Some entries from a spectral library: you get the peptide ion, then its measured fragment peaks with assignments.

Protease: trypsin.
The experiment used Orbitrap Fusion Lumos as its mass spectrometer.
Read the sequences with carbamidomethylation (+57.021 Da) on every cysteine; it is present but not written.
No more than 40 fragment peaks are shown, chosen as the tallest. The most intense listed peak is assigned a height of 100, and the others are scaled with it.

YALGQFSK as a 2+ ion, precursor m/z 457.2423
101.068 <5>
119.049 <3>
120.081 <3> imm. F
129.102 <14> y1-H2O
130.086 <4> y1-NH3
136.076 <100> imm. Y
147.113 <9> y1
157.134 <3> int AL-CO
171.113 <2> int LG
175.119 <5>
185.129 <4> int AL
186.088 <9> int GQ
197.165 <2>
207.113 <56> a2
234.145 <15> y2
235.108 <24> b2
260.198 <3>
299.172 <13> int LGQ
300.158 <3>
322.188 <3>
333.158 <4> int GQF
370.210 <3> int ALGQ
381.214 <24> y3
413.240 <3>
416.263 <3>
418.246 <3>
431.261 <4>
446.241 <3> int LGQF
491.263 <3> y4-H2O
492.248 <6> y4-NH3
498.309 <2>
509.273 <4> y4
549.270 <3> y5-NH3
566.294 <37> y5
672.430 <7>
679.379 <48> y6
750.416 <31> y7
785.514 <4>
896.542 <5>
913.561 <25>
P(correct): 99%

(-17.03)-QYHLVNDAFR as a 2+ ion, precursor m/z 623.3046
120.081 <16> imm. F
129.103 <11>
136.076 <12> imm. Y
147.113 <11>
150.055 <7>
158.093 <5> y1-NH3
175.119 <20> y1
183.113 <7>
185.092 <6>
201.123 <7>
204.134 <14>
214.053 <11>
215.139 <9>
217.082 <6>
249.090 <14>
251.151 <8> int HL
301.115 <11> int NDA
303.203 <7>
313.187 <7>
320.127 <8>
384.166 <31> a3
393.224 <32> y3
412.161 <88> b3
432.244 <8>
497.249 <16> a4
508.248 <7> y4
514.266 <6>
525.245 <30> b4
579.312 <6>
692.392 <7>
721.357 <100> y6
734.412 <8>
834.439 <81> y7
853.387 <12> b7
855.450 <10>
926.487 <6>
969.530 <12>
971.504 <23> y8
997.523 <23>
1246.597 <24>
P(correct): 99%

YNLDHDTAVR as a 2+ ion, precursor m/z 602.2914
110.067 <5>
129.102 <10>
136.076 <40> imm. Y
147.113 <3>
175.119 <16> y1
200.140 <6> int NL-CO
228.135 <4> int NL
233.092 <14>
250.119 <6> a2
253.093 <6> int DH
261.087 <9> b2-NH3
278.114 <39> b2
343.162 <3> int NLD
345.225 <4> y3
346.177 <4>
446.273 <31> y4
561.300 <35> y5
593.287 <4> precursor-H2O(2+)
643.284 <3> b5
680.348 <3> y6-H2O
698.359 <100> y6
758.312 <4> b6
778.339 <8>
795.376 <8> y7-H2O
813.385 <85> y7
823.368 <4>
908.459 <10> y8-H2O
926.472 <67> y8
930.396 <4> b8
936.453 <12>
944.504 <9>
988.446 <3>
1006.459 <12>
1023.490 <15> y9-NH3
1033.472 <4>
1040.517 <47> y9
1051.486 <38>
1168.543 <4>
1186.553 <16>
1203.577 <21> precursor
P(correct): 99%